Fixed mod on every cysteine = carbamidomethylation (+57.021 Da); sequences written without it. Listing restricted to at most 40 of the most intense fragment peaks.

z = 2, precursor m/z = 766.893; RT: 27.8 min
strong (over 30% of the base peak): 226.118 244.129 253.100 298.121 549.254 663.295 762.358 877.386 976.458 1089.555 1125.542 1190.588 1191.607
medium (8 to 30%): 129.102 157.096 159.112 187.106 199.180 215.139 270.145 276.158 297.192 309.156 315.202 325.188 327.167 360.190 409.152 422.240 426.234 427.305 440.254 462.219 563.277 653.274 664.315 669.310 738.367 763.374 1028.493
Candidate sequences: {"VGSVTLVDVNSGEEK": "confident, 99%"}
Calculated monoisotopic mass: 1531.7730 Da
Bond coverage: 11 of 14
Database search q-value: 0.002
Observed mass: 1531.771 Da
Ions assigned:
276.16  y2
462.22  y4
549.25  y5
663.30  y6
762.36  y7
877.39  y8
976.46  y9
1089.56  y10
1190.59  y11
157.10  b2
244.13  b3
226.12  b3-H2O
325.19  b4-H2O
426.23  b5-H2O
129.10  a2
159.11  int(SV-CO)
187.11  int(SV)
215.14  int(TL)

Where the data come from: Proteins were proteolysed with trypsin. Fragmentation by HCD; spectra measured on Q Exactive HF.